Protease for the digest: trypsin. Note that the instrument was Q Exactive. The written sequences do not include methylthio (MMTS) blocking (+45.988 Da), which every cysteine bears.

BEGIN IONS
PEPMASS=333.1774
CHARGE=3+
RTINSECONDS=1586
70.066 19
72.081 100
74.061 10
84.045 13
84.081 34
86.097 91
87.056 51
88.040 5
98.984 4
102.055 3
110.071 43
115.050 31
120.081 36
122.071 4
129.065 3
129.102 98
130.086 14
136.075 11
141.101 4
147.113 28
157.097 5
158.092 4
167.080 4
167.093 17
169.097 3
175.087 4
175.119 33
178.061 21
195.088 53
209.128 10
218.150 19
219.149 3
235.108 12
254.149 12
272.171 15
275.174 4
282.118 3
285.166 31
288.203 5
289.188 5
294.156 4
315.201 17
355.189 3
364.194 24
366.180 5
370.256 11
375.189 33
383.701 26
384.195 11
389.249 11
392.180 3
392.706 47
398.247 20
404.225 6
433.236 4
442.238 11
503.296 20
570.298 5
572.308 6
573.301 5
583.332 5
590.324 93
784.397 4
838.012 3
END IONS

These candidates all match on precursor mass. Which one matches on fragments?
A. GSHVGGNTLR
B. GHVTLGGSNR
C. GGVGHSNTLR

C: GGVGHSNTLR. Matched b and y ions by option: 5 for A, 4 for B and 10 for C.

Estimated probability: 0.99
Labelled peaks:
72.081 V immonium
74.061 T immonium
86.097 L/I immonium
87.056 a2
110.071 H immonium
115.050 b2
129.102 internal GV-CO
157.097 internal GV
158.092 y1-NH3
167.093 internal GH-CO
175.119 y1
195.088 internal GH
282.118 internal GHS
288.203 y2
294.156 internal VGH
355.189 y6-H2O++
364.194 y6++
383.701 y7-H2O++
384.195 y7-NH3++
389.249 y3
392.706 y7++
433.236 y8-H2O++
442.238 y8++
503.296 y4
572.308 y5-H2O
573.301 y5-NH3
590.324 y5
784.397 y7